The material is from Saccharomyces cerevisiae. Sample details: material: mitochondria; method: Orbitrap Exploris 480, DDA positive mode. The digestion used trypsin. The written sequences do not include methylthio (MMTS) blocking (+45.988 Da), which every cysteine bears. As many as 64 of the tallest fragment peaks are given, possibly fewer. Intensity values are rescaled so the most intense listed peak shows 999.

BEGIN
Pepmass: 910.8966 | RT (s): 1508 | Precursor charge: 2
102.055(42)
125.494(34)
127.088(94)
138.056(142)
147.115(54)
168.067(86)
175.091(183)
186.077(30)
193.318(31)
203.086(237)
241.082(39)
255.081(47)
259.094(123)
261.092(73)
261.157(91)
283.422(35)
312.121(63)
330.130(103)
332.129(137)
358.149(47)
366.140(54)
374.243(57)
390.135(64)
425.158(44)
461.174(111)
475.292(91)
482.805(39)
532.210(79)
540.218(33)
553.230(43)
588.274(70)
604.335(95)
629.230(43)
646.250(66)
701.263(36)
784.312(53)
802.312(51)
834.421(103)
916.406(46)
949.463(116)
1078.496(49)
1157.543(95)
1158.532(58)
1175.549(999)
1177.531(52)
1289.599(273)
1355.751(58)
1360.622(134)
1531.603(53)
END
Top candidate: AMEEANPEDTEETLNK (prob. 99%)
Mods: none; Monoisotopic mass: 1819.7782 Da; Error: +0.3 ppm; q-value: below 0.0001; Taxon: Saccharomyces cerevisiae; Neutral mass: 1819.779 Da
Peak labels:
147.115	y1
261.157	y2
374.243	y3
475.292	y4
604.335	y5
834.421	y7
949.463	y8
1078.496	y9
1175.549	y10
588.274	y10(2+)
1289.599	y11
1360.622	y12
203.086	b2
332.129	b3
461.174	b4
532.210	b5
646.250	b6
1157.543	y10-H2O
1158.532	y10-NH3
629.230	b6-NH3
175.091	a2
241.082	int(EE-H2O)
259.094	int(EE)
261.092	int(ME)
312.121	int(EEA-H2O)
330.130	int(EEA)
390.135	int(MEE)
701.263	int(PEDTEE)
102.055	E immonium